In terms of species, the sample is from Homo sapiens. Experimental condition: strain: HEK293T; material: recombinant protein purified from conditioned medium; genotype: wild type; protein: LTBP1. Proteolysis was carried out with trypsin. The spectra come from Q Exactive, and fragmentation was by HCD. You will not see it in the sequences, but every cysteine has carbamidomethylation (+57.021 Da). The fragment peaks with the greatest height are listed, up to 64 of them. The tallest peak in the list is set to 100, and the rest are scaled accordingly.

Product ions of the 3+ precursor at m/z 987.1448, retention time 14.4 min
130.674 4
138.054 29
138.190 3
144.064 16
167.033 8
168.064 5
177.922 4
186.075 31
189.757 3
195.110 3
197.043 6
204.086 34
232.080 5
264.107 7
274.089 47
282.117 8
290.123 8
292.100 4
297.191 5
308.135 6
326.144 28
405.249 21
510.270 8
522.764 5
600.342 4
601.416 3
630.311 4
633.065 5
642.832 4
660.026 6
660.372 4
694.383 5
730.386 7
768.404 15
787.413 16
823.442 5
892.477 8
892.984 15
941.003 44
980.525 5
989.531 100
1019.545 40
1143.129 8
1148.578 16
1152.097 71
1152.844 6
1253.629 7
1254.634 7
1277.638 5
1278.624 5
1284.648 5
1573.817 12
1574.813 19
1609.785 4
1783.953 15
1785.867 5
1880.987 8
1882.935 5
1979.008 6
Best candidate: STHPPPLPAKEEPVEALTFSR + O-linked sugar of composition HexNAc1Hex1NeuAc1 (+656.228 Da) (site open) (prob. 0.90)
Measured neutral mass: 2958.413 Da
Assigned peaks: [(138.054, "HexNAc fragment oxonium"), (144.064, "HexNAc fragment oxonium"), (168.064, "HexNAc-2H2O oxonium"), (186.075, "HexNAc-H2O oxonium"), (195.110, "internal PP"), (204.086, "HexNAc oxonium"), (274.089, "NeuAc-H2O oxonium"), (292.100, "NeuAc oxonium"), (297.191, "internal PAK"), (308.135, "b3-H2O"), (326.144, "b3"), (405.249, "internal PPPL"), (510.270, "y4"), (630.311, "y11-H2O²⁺"), (642.832, "b12²⁺"), (660.026, "y18³⁺"), (694.383, "y6"), (730.386, "b7"), (768.404, "Y0³⁺"), (787.413, "y14²⁺"), (892.477, "y16²⁺"), (892.984, "y16²⁺ isotope"), (941.003, "y17²⁺"), (980.525, "y18-H2O²⁺"), (989.531, "y18²⁺"), (1019.545, "y9"), (1148.578, "y10"), (1152.097, "Y0²⁺"), (1253.629, "Y1²⁺"), (1277.638, "y11"), (1284.648, "b12"), (1573.817, "y14"), (1574.813, "y14 isotope"), (1783.953, "y16"), (1880.987, "y17")]